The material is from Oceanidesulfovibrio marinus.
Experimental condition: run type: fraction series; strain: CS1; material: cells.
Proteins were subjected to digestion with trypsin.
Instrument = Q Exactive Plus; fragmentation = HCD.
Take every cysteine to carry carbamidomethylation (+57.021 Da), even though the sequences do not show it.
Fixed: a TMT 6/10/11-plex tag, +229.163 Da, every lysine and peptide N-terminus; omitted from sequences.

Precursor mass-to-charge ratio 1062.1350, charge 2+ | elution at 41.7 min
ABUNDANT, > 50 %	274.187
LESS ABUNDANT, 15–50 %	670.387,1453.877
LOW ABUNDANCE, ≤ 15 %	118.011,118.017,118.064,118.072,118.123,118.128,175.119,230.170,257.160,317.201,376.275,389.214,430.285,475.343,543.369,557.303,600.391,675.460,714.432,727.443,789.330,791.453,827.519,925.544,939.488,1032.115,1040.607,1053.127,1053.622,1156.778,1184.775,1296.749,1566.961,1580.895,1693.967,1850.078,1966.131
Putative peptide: SLIGNLKPGDIPADVR
Reliability: near certain
Could also be: none found
Mods: only the fixed ones | Chemical formula: C89[13C]8H165N23[15N]2O27 | Error: +1.8 ppm | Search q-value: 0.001 | Precursor neutral mass: 2122.255 Da | Stretches of unproven order: P8-D10, P12-A13
What each peak is: 274.187 is y2, 670.387 is y6, 1453.877 is b10, 1184.775 is b7, 1850.078 is b14, 939.488 is y9, 1053.622 is parent-NH3++, 175.119 is y1, 230.170 is intact tag, 557.303 is y5, 543.369 is b3, 430.285 is b2, 1053.127 is parent-H2O++, 317.201 is b1, 1566.961 is b11, 827.519 is b6, 714.432 is b5, 1580.895 is y13, 727.443 is b10++, 1296.749 is y10, 600.391 is b4, 925.544 is b14++, 257.160 is y2-NH3, 1156.778 is a7, 1693.967 is y14, 389.214 is y3